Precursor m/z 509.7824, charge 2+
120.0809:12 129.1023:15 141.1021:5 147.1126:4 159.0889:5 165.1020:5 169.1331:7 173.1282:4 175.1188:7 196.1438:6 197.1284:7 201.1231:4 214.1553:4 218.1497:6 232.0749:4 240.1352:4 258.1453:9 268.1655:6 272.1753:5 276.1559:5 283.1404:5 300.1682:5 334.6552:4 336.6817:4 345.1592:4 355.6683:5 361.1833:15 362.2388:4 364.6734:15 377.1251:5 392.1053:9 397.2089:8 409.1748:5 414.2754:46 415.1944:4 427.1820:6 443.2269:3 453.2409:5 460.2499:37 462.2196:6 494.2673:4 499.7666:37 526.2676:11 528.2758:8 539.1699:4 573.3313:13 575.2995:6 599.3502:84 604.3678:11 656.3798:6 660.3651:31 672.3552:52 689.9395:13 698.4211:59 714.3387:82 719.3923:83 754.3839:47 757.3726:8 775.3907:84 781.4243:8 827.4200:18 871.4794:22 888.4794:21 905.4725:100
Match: IWDLESKK, high
Modified residues: none | Molecular formula: C47H75N11O14 | Calculated mass: 1017.5495 Da | Precursor error: +0.7 ppm | Explained intensity: 22% | Protein match: Guanine nucleotide-binding protein subunit beta-like protein (PPAR00522_LOCUS1000, A0A7S0UK89) | Residues: 260-267 | Observed mass: 1017.550 Da | Residues whose order the peaks leave open: S6-K7
Peaks accounted for:
* 147.1126 = y1+
* 362.2388 = y3+
* 604.3678 = y5+
* 719.3923 = y6+
* 905.4725 = y7+
* 453.2409 = y7++
* 300.1682 = b2+
* 415.1944 = b3+
* 528.2758 = b4+
* 129.1023 = y1-H2O+
* 272.1753 = a2+
* 159.0889 = Imm-W

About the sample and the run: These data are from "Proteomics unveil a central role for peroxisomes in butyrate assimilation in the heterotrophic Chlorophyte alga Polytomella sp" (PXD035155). Sample origin: Polytomella sp. SAG 198.80. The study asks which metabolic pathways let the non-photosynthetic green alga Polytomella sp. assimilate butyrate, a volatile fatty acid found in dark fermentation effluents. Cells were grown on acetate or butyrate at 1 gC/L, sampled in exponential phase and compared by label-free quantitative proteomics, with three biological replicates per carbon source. Recorded for this sample: strain: SAG 198.80; material: cells; medium: HBP medium with butyrate (1 gC/L); time: exponential growth phase. The protein sample was treated with trypsin for digestion. What were the spectra measured on? Q Exactive HF.